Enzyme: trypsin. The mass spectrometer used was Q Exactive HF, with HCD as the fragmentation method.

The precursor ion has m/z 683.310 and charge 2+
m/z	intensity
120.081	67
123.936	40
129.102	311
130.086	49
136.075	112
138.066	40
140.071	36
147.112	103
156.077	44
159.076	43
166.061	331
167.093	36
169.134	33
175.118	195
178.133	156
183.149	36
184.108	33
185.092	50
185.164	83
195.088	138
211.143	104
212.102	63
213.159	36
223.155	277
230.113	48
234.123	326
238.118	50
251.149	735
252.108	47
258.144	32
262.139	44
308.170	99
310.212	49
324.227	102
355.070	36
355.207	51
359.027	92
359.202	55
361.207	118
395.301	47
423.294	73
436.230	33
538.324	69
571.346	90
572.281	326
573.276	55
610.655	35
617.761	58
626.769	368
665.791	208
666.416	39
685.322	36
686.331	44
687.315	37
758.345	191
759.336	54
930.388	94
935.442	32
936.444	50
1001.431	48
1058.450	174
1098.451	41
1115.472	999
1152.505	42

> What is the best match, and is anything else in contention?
{"LHGGAGDADFSYR": 0.99}

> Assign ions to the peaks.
{"y1+": 175.118, "y4+": 572.281, "y6+": 758.345, "y8+": 930.388, "y9+": 1001.431, "y10+": 1058.450, "y11+": 1115.472, "y12++": 626.769, "b2+": 251.149, "b3+": 308.170, "b5+": 436.230, "y11-NH3+": 1098.451, "y12-H2O++": 617.761, "a2+": 223.155, "internal HG-CO": 167.093, "internal HG": 195.088, "internal HGG": 252.108, "imm(F)": 120.081, "imm(Y)": 136.075}

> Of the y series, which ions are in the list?
y1, y4, y6, y8, y9, y10, y11 and y12.

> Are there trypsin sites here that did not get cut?
The peptide contains none.

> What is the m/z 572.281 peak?
The signal at m/z 572.281 corresponds to y4+, namely the last 4 residues (FSYR), charge 1+.

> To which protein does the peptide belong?
Chloride channel CLIC-like protein 1 (Clcc1, Q99LI2), residues 389 to 401.